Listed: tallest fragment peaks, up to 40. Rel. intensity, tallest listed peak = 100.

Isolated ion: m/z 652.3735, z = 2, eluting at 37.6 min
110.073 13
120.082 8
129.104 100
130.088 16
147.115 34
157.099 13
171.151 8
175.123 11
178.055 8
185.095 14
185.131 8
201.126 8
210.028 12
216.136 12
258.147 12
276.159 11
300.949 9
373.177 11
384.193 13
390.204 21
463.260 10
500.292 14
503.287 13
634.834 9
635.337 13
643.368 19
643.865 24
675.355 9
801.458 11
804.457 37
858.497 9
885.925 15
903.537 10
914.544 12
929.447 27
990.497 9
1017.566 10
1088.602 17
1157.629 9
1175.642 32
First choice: KSANVSTLLNEK 99%
PTMs: none
Precursor error: +13.9 ppm
Explained intensity: 66%
Bonds covered: 8 of 11
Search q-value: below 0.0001
Observed mass: 1302.732 Da
Interpreted peaks:
mz,ion
129.104,y1-H2O
130.088,y1-NH3
147.115,y1
216.136,b2
258.147,y2-H2O
276.159,y2
373.177,y3-NH3
384.193,b4-NH3
390.204,y3
500.292,b5
503.287,y4
643.368,prec-H2O^2
643.865,prec-NH3^2
801.458,b8
804.457,y7
914.544,b9
1017.566,y9
1088.602,y10
1157.629,b11
1175.642,y11

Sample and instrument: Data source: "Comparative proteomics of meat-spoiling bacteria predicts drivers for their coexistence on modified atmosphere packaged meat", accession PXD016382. Sample details: material: bacterial cells; medium: meat simulation medium; time: exponential growth phase. Enzymatic digestion was performed using trypsin. Fragmentation was carried out by HCD, with Q Exactive HF-X as the instrument.